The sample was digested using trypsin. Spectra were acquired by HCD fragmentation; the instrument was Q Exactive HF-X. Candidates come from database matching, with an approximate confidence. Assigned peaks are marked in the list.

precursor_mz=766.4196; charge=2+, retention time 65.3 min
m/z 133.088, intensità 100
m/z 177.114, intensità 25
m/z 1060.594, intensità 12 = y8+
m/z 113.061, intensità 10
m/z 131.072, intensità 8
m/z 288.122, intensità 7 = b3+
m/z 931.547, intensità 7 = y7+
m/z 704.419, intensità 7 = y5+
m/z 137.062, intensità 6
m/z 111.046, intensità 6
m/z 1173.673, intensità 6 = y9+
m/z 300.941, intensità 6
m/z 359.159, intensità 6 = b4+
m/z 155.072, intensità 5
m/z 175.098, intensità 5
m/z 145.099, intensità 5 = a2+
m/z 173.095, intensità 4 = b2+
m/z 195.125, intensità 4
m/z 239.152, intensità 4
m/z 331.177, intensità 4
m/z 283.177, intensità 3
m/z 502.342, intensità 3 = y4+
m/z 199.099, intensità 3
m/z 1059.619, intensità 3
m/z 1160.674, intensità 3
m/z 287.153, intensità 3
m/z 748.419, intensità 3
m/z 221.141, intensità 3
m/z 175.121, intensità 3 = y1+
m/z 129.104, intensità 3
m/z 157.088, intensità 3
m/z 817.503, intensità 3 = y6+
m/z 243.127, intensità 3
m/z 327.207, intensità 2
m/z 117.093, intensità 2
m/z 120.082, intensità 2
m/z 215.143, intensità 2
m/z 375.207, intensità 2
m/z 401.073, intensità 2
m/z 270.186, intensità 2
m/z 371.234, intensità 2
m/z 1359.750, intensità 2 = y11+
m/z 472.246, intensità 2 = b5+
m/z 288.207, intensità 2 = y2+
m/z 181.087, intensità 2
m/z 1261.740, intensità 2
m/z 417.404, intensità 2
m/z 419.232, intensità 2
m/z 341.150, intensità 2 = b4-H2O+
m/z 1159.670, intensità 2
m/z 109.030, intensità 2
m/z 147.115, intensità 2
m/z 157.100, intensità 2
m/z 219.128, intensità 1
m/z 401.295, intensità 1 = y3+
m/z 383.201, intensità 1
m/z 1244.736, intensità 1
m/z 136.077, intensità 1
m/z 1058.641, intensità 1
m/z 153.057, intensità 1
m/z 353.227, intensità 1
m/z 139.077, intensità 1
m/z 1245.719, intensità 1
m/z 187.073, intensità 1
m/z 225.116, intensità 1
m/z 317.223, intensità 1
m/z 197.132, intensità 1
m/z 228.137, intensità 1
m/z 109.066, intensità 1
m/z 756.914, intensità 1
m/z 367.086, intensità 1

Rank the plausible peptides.
TADALENIW[+15.9949]TIIR
Confidence: 90%
Lower-ranked matches: none

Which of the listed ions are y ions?
y1, y2, y3, y4, y5, y6, y7, y8, y9 and y11.

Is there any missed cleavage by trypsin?
No missed cleavages.

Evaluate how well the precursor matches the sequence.
Since the calculated m/z is 766.4094, the error works out to +13.3 ppm.